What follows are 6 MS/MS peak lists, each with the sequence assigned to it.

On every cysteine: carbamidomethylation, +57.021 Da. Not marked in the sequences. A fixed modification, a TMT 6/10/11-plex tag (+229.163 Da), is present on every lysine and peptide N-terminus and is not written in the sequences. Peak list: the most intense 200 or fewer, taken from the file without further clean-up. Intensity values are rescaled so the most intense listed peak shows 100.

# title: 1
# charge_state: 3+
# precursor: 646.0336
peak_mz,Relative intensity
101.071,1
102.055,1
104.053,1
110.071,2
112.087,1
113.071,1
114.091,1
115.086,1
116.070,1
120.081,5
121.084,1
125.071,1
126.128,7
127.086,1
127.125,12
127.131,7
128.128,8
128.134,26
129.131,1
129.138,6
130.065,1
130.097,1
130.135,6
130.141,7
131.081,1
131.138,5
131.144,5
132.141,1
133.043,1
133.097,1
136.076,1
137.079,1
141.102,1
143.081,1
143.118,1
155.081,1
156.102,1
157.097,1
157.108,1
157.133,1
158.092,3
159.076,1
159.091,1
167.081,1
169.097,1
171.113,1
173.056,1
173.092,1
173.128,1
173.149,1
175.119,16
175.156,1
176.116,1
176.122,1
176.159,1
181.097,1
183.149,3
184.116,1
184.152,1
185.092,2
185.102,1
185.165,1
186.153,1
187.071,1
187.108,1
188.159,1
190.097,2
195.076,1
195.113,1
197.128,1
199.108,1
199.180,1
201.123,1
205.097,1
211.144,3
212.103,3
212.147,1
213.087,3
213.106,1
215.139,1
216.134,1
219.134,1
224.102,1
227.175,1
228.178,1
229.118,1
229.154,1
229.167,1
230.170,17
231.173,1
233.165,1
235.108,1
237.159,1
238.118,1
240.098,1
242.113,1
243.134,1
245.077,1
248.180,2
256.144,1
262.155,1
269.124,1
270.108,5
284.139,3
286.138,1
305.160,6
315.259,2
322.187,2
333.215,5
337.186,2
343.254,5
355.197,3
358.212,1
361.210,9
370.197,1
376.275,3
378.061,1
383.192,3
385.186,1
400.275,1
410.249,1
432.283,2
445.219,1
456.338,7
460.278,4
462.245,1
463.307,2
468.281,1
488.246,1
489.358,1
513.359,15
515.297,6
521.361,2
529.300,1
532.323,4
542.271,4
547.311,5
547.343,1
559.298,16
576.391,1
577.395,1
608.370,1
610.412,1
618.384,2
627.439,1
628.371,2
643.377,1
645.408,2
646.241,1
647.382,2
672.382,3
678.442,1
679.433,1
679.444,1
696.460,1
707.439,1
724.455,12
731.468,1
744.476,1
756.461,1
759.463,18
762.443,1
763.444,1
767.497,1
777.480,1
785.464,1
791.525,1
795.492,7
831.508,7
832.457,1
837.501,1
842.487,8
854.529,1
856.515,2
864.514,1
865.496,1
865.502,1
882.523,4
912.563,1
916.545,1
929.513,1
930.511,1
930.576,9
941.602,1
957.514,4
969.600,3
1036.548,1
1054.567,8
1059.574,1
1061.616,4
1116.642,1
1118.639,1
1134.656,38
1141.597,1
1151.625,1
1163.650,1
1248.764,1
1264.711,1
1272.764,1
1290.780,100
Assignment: LLGPNASPDGLIPWTR
Match confidence: 99%
Alternatives: none close
Elemental formula: C86[13C]4H143N22[15N]O24 | Residues the ladder does not order: W14-T15
Identified fragments: 128.134 -> tag reporter, 230.170 -> whole tag, 559.298 -> y4, 175.119 -> y1, 513.359 -> b3, 127.125 -> tag reporter, 724.455 -> b5, 842.487 -> y7, 128.128 -> tag reporter, 1054.567 -> y9, 795.492 -> b6, 126.128 -> tag reporter, 456.338 -> b2, 130.141 -> tag reporter, 127.131 -> tag reporter, 130.135 -> tag reporter, 129.138 -> tag reporter, 131.144 -> tag reporter, 270.108 -> int(PDG), 131.138 -> tag reporter, 343.254 -> b1, 882.523 -> b7, 542.271 -> y4-NH3, 957.514 -> y8, 672.382 -> y5, 383.192 -> int(PDGL), 158.092 -> y1-NH3, 315.259 -> a1, 767.497 -> a6, 854.529 -> a7, 112.087 -> imm R-NH3, 269.124 -> int(GPN), 462.245 -> y3, 696.460 -> a5, 286.138 -> int(DGL), 159.091 -> imm W, 865.496 -> b7-NH3, 385.186 -> int(PWT), 231.173 -> whole tag M+1, 610.412 -> b4, 129.131 -> tag reporter, 176.122 -> y1 M+1, 157.108 -> y1-H2O, 445.219 -> y3-NH3, 777.480 -> b6-H2O, 864.514 -> b7-H2O, 785.464 -> y6, 1141.597 -> y10, 1151.625 -> b10, 1036.548 -> y9-H2O, 132.141 -> tag reporter M+1, 1264.711 -> b11

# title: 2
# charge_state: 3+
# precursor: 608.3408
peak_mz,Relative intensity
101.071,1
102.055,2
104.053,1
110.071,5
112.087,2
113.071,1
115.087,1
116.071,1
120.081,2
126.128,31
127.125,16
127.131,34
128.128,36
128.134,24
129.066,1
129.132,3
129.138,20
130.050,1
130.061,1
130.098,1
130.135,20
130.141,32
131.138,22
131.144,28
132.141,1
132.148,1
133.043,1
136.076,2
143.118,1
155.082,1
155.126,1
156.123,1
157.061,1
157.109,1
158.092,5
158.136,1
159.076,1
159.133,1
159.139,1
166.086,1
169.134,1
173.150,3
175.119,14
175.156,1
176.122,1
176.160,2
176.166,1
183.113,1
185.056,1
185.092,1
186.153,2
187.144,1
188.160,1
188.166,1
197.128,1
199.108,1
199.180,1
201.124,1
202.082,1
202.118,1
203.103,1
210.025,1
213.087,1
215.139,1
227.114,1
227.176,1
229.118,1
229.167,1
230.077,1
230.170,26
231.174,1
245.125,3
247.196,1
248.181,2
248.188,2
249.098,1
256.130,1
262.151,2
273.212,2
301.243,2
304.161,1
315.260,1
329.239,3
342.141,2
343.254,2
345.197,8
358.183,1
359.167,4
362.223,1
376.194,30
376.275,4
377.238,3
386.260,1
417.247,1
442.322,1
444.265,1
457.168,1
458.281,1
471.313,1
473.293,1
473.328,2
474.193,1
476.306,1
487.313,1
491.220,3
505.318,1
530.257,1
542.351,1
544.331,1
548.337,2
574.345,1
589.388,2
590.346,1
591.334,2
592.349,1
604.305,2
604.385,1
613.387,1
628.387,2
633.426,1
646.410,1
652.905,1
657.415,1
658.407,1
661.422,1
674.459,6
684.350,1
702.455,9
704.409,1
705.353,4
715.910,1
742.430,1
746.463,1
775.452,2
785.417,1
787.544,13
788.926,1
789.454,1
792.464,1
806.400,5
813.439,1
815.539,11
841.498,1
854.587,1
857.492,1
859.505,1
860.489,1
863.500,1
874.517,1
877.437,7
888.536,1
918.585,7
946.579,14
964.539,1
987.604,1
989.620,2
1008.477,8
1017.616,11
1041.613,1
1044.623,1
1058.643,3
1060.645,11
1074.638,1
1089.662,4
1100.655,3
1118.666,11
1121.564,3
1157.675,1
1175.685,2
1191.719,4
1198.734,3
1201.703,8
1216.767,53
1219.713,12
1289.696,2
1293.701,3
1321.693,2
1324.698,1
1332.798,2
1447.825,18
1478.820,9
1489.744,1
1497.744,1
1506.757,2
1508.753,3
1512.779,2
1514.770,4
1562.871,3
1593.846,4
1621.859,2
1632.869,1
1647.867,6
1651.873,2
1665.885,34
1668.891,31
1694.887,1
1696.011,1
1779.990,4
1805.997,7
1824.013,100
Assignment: DKIMATTIDNSR
Match confidence: 99%
Alternatives: none close
Elemental formula: C71[13C]8H137N19[15N]2O25S | Residues the ladder does not order: none
Identified fragments: 128.128 -> tag reporter, 127.131 -> tag reporter, 130.141 -> tag reporter, 126.128 -> tag reporter, 376.194 -> y3, 131.144 -> tag reporter, 230.170 -> whole tag, 128.134 -> tag reporter, 131.138 -> tag reporter, 130.135 -> tag reporter, 129.138 -> tag reporter, 1447.825 -> b9, 127.125 -> tag reporter, 175.119 -> y1, 946.579 -> b4, 787.544 -> a3, 1219.713 -> b7, 1118.666 -> b6, 815.539 -> b3, 1017.616 -> b5, 1478.820 -> y11, 702.455 -> b2, 345.197 -> b1, 1201.703 -> b7-H2O, 1008.477 -> y9, 877.437 -> y8, 918.585 -> a4, 674.459 -> a2, 158.092 -> y1-NH3, 806.400 -> y7, 705.353 -> y6, 1191.719 -> a7, 359.167 -> y3-NH3, 129.132 -> tag reporter, 1100.655 -> b6-H2O, 491.220 -> y4, 1121.564 -> y10, 245.125 -> y2-NH3, 112.087 -> imm R-NH3, 1332.798 -> b8, 989.620 -> a5, 262.151 -> y2, 604.305 -> y5, 231.174 -> whole tag M+1, 358.183 -> y3-H2O, 176.122 -> y1 M+1, 474.193 -> y4-NH3, 132.141 -> tag reporter M+1, 104.053 -> imm M, 132.148 -> tag reporter M+1, 157.109 -> y1-H2O

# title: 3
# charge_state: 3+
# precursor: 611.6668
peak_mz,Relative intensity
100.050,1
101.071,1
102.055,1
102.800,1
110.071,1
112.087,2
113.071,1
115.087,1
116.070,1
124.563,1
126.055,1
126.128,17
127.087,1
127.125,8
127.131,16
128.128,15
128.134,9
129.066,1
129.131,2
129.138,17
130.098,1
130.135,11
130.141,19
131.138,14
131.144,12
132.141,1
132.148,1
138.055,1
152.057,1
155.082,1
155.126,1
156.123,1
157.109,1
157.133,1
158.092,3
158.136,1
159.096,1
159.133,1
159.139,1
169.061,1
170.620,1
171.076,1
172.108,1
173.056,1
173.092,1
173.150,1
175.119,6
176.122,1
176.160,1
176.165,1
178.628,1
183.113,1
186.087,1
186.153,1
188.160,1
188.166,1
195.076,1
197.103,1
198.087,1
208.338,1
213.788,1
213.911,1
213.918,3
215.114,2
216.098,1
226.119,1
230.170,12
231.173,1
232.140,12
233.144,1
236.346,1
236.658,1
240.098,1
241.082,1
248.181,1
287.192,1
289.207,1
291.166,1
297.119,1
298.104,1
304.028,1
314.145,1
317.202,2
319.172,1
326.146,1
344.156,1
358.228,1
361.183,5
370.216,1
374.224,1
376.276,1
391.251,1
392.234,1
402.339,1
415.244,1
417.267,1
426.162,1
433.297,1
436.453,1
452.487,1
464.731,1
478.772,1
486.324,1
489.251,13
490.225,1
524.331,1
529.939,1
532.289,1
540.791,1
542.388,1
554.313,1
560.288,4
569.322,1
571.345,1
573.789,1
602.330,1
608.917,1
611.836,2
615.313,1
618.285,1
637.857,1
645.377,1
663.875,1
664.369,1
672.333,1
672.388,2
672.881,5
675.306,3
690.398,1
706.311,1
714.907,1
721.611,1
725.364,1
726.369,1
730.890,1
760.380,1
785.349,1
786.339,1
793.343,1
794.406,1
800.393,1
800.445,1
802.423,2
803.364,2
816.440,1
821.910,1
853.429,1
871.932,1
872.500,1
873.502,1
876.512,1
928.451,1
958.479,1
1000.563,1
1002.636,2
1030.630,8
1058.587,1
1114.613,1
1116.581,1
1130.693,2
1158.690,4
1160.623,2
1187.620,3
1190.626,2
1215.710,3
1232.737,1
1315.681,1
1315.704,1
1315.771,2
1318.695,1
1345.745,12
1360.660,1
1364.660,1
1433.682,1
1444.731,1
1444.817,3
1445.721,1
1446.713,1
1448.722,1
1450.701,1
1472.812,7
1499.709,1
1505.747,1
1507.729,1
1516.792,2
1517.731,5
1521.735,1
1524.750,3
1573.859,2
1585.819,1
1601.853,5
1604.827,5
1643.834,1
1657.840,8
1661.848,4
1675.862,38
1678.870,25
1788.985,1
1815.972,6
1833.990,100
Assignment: SGDALKQGQEEGR
Match confidence: 99%
Alternatives: none close
Elemental formula: C70[13C]8H131N21[15N]2O27 | Residues the ladder does not order: none
Identified fragments: 130.141 -> tag reporter, 129.138 -> tag reporter, 126.128 -> tag reporter, 127.131 -> tag reporter, 128.128 -> tag reporter, 131.138 -> tag reporter, 489.251 -> b3, 131.144 -> tag reporter, 230.170 -> whole tag, 232.140 -> y2, 130.135 -> tag reporter, 128.134 -> tag reporter, 1030.630 -> b6, 127.125 -> tag reporter, 1472.812 -> b10, 175.119 -> y1, 672.881 -> y10²⁺, 1601.853 -> b11, 361.183 -> y3, 1158.690 -> b7, 560.288 -> b4, 158.092 -> y1-NH3, 1215.710 -> b8, 675.306 -> y6, 1444.817 -> a10, 1573.859 -> a11, 672.388 -> b9²⁺, 215.114 -> y2-NH3, 1130.693 -> a7, 317.202 -> b1, 1160.623 -> y8, 803.364 -> y7, 1516.792 -> y12, 112.087 -> imm R-NH3, 129.131 -> tag reporter, 1002.636 -> a6, 231.173 -> whole tag M+1, 233.144 -> y2 M+1, 289.207 -> a1, 786.339 -> y7-NH3, 101.071 -> imm Q, 132.141 -> tag reporter M+1, 374.224 -> b2, 132.148 -> tag reporter M+1, 102.055 -> imm E, 176.122 -> y1 M+1, 490.225 -> y4, 344.156 -> y3-NH3, 157.109 -> y1-H2O, 664.369 -> y10-NH3²⁺, 618.285 -> y5, 159.096 -> y1-NH3 M+1, 314.145 -> int(QGQ), 532.289 -> a4, 785.349 -> y7-H2O, 663.875 -> b9-NH3²⁺, 542.388 -> int(ALK)

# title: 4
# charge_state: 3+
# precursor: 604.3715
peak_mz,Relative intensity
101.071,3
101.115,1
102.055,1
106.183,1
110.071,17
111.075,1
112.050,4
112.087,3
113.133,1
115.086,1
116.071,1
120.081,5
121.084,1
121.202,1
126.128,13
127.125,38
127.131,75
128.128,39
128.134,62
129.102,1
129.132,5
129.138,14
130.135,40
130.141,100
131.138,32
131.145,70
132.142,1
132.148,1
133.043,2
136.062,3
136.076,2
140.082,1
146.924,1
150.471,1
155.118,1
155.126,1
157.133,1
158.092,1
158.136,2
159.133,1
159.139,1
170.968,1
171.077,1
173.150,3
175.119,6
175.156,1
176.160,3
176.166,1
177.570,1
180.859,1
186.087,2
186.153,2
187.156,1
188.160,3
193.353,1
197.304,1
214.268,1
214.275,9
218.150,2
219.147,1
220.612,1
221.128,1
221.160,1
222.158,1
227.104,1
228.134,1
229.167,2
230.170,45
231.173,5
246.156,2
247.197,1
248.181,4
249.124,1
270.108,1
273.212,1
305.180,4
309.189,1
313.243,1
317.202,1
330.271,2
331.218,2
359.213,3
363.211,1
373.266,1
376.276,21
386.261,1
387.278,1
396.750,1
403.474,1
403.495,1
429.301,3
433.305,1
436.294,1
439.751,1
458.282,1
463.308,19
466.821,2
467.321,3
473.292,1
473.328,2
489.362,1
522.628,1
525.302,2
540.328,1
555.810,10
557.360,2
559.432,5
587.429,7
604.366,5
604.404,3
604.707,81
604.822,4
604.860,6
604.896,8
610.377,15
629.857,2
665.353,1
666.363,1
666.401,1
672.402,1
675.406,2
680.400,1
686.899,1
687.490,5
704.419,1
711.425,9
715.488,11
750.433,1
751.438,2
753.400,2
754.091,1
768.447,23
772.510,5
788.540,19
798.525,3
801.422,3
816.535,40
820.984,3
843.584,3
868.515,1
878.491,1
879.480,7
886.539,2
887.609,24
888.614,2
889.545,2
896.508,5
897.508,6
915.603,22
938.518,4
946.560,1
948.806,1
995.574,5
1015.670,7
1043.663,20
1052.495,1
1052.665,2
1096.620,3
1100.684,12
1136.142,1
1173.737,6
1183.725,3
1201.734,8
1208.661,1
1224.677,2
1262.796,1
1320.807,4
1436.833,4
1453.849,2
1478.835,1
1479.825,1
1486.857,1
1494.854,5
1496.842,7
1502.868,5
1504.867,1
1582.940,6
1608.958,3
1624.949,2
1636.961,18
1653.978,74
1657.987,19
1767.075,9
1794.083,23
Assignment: KQTVQGTFSK
Match confidence: 99%
Alternatives: none close
Elemental formula: C73[13C]12H142N17[15N]3O22 | Residues the ladder does not order: none
Identified fragments: 130.141 -> tag reporter, 127.131 -> tag reporter, 131.145 -> tag reporter, 128.134 -> tag reporter, 230.170 -> whole tag, 816.535 -> b3, 130.135 -> tag reporter, 128.128 -> tag reporter, 127.125 -> tag reporter, 131.138 -> tag reporter, 887.609 -> a4, 768.447 -> y5, 915.603 -> b4, 376.276 -> y1, 1043.663 -> b5, 463.308 -> y2, 788.540 -> a3, 610.377 -> y3, 129.138 -> tag reporter, 126.128 -> tag reporter, 1100.684 -> b6, 715.488 -> b2, 711.425 -> y4, 1201.734 -> b7, 1015.670 -> a5, 587.429 -> b1, 879.480 -> y6-NH3, 1173.737 -> a7, 120.081 -> imm F, 687.490 -> a2, 995.574 -> y7, 896.508 -> y6, 231.173 -> whole tag M+1, 129.132 -> tag reporter, 559.432 -> a1, 101.071 -> imm Q, 798.525 -> b3-H2O, 1183.725 -> b7-H2O, 1096.620 -> y8, 1224.677 -> y9, 888.614 -> a4 M+1, 750.433 -> y5-H2O, 132.148 -> tag reporter M+1, 132.142 -> tag reporter M+1, 878.491 -> y6-H2O, 439.751 -> y6-H2O²⁺, 121.084 -> imm F M+1

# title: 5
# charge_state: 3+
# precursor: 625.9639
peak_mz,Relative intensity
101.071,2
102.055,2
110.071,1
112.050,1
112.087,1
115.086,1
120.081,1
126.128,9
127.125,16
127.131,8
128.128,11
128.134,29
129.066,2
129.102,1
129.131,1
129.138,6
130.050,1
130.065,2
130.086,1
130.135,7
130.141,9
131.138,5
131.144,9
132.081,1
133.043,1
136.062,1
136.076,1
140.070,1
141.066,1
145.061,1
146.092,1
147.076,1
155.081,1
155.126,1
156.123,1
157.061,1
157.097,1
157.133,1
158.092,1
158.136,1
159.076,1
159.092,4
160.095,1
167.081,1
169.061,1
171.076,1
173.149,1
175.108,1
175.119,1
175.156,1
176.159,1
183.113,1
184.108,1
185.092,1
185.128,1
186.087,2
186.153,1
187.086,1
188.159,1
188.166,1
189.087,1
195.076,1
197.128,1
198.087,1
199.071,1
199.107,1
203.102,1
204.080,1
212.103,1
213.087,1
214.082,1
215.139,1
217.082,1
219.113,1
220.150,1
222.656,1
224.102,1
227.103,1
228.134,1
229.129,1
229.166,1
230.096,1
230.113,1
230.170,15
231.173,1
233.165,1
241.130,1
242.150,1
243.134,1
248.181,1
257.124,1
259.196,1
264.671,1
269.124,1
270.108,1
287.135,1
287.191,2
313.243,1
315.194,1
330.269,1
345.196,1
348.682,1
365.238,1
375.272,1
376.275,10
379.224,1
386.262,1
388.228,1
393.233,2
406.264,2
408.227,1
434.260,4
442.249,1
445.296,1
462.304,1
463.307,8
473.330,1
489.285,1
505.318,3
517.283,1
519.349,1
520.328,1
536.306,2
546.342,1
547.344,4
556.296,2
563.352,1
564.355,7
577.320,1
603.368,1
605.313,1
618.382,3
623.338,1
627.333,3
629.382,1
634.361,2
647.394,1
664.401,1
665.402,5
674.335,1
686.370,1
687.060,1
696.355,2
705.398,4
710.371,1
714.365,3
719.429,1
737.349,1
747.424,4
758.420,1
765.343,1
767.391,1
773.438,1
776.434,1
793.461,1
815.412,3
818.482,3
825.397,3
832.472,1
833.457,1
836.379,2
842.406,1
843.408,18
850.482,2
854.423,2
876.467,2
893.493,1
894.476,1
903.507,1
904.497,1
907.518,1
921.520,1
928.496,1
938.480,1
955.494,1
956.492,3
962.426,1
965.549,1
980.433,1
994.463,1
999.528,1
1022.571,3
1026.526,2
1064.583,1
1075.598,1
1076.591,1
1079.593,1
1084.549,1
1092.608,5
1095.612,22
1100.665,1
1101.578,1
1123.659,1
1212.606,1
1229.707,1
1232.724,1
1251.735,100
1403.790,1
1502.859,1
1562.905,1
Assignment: DPYCAWSGSSCK
Match confidence: 90%
Alternatives: none close
Elemental formula: C75[13C]8H124N18[15N]2O25S2 | Residues the ladder does not order: none
Identified fragments: 128.134 -> tag reporter, 127.125 -> tag reporter, 230.170 -> whole tag, 128.128 -> tag reporter, 376.275 -> y1, 130.141 -> tag reporter, 126.128 -> tag reporter, 131.144 -> tag reporter, 127.131 -> tag reporter, 130.135 -> tag reporter, 129.138 -> tag reporter, 131.138 -> tag reporter, 159.092 -> imm W, 836.379 -> b5, 536.306 -> y2, 854.423 -> y6, 765.343 -> b4, 345.196 -> b1, 767.391 -> y5, 623.338 -> y3, 605.313 -> b3, 136.076 -> imm Y, 133.043 -> imm C(cam), 737.349 -> a4, 442.249 -> b2, 577.320 -> a3, 710.371 -> y4, 129.131 -> tag reporter, 160.095 -> imm W M+1, 231.173 -> whole tag M+1

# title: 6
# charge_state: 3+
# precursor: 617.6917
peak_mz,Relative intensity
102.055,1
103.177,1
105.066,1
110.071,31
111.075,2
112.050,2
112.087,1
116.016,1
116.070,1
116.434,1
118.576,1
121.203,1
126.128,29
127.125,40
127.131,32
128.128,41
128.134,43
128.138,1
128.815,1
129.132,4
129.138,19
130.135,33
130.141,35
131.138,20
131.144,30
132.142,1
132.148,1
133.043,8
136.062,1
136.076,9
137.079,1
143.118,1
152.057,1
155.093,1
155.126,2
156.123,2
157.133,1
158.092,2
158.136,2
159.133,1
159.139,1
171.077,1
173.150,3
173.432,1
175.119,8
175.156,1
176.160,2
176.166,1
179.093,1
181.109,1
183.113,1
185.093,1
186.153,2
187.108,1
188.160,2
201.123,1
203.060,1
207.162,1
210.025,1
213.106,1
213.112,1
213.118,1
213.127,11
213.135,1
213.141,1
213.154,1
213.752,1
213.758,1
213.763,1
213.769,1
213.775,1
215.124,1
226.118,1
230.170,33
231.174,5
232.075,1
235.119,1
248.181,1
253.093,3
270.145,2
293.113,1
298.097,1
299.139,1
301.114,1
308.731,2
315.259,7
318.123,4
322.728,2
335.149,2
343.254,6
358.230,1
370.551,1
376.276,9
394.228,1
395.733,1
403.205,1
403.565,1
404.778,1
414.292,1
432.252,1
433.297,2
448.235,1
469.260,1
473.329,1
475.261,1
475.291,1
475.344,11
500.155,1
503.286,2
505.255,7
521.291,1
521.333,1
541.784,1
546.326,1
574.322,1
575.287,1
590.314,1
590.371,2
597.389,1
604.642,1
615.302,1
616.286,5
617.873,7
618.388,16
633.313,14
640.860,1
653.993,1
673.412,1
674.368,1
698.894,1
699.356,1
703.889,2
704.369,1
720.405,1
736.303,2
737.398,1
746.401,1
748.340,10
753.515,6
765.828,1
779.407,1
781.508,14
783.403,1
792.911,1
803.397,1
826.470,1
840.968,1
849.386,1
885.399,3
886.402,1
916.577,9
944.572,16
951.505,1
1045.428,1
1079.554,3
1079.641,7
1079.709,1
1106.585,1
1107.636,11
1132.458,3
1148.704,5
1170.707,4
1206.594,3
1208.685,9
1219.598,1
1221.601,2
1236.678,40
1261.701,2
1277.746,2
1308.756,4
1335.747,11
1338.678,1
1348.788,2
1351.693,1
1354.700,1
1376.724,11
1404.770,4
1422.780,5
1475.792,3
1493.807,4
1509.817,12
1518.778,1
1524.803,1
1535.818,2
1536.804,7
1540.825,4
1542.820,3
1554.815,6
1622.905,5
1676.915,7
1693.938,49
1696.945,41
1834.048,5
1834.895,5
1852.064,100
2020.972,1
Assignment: ICAESNKDVK
Match confidence: 90%
Alternatives: none close
Elemental formula: C71[13C]12H142N17[15N]3O24S | Residues the ladder does not order: S5-K7
Identified fragments: 128.134 -> tag reporter, 128.128 -> tag reporter, 127.125 -> tag reporter, 130.141 -> tag reporter, 230.170 -> whole tag, 130.135 -> tag reporter, 127.131 -> tag reporter, 131.144 -> tag reporter, 126.128 -> tag reporter, 131.138 -> tag reporter, 129.138 -> tag reporter, 475.344 -> y2, 1376.724 -> b8, 376.276 -> y1, 133.043 -> imm C(cam), 315.259 -> a1, 343.254 -> b1, 1148.704 -> y6, 231.174 -> whole tag M+1, 129.132 -> tag reporter, 1475.792 -> b9, 590.371 -> y3, 503.286 -> b2, 1348.788 -> y8, 1261.701 -> b7, 1277.746 -> y7, 746.401 -> y9-NH3²⁺, 574.322 -> b3, 132.142 -> tag reporter M+1, 102.055 -> imm E, 475.291 -> a2, 132.148 -> tag reporter M+1, 546.326 -> a3, 128.138 -> tag reporter

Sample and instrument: Organism(s): Homo sapiens. Protein digestion was performed with trypsin. Run on Q Exactive HF-X. Fragments with a clear isotope pattern were recalculated as singly charged ions.